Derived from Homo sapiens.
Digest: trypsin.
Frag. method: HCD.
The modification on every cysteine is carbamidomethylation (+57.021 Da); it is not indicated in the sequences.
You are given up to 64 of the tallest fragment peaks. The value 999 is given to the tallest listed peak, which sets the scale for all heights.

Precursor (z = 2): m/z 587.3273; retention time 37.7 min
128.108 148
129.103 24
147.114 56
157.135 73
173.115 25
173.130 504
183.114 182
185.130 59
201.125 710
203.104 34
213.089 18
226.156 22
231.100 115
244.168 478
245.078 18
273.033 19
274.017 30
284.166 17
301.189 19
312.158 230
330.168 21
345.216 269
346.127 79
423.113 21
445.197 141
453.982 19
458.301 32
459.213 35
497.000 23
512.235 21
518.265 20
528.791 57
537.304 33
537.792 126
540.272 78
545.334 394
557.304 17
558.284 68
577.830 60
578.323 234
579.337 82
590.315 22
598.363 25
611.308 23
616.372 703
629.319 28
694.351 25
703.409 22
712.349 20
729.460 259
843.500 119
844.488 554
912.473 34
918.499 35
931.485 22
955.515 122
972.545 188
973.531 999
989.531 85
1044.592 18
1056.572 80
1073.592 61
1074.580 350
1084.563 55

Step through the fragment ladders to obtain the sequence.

The neutral mass calculated from the precursor m/z 587.3273 and charge 2+ is 1172.640 Da.

The y series is read from the C-terminus and starts from water plus a proton (19.018):
y1 147.114: +128.096 = K
y2 244.168: +97.054 = P
y3 345.216: +101.048 = T
y4 458.301: +113.085 = L/I
y5 545.334: +87.033 = S
y6 616.372: +71.038 = A
y7 729.460: +113.088 = L/I
y8 844.488: +115.028 = tentatively D
y9 973.531: +129.043 = E
y10 1074.580: +101.049 = T
From the final y ion to the full peptide (MH+): 99.07 = V

Take a proton (1.007) as the start and read the b series from the N-terminus:
b2 201.125: +200.118 = a gap that fits L/I + S, or T + V (order open)
b3 330.168: +129.043 = E
b4 445.197: +115.029 = tentatively D
b5 558.284: +113.087 = L/I
b6 629.319: +71.035 = A

These steps get as far as VTE<gap 115.029>LASLTPK, leaving the gaps open. Mass does not tell L from I, so L stands for either.

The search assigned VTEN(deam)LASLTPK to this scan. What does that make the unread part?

115.029: N(deam), 115.027 by calculation
The whole peptide comes to 1172.629 Da, against 1172.640 measured.

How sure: 0.99
Fragment annotation: 973.53: y9, 201.13: b2, 616.37: y6, 844.49: y8, 173.13: a2, 244.17: y2, 545.33: y5, 1074.58: y10, 345.22: y3, 729.46: y7, 578.32: precursor-H2O^2, 312.16: b3-H2O, 183.11: b2-H2O, 445.20: b4, 537.79: y10^2, 955.52: y9-H2O, 231.10: int. TE, 1056.57: y10-H2O, 346.13: int. TEN(deam), 540.27: b5-H2O, 157.14: int. LA-CO, 558.28: b5, 185.13: int. LA, 528.79: y10-H2O^2, 147.11: y1, 459.21: int. TEN(deam)L, 203.10: int. TE-CO, 912.47: b9-H2O, 458.30: y4, 629.32: b6, 598.36: y6-H2O, 129.10: y1-H2O, 611.31: b6-H2O, 226.16: y2-H2O, 330.17: b3, 213.09: int. TE-H2O, 245.08: int. EN(deam)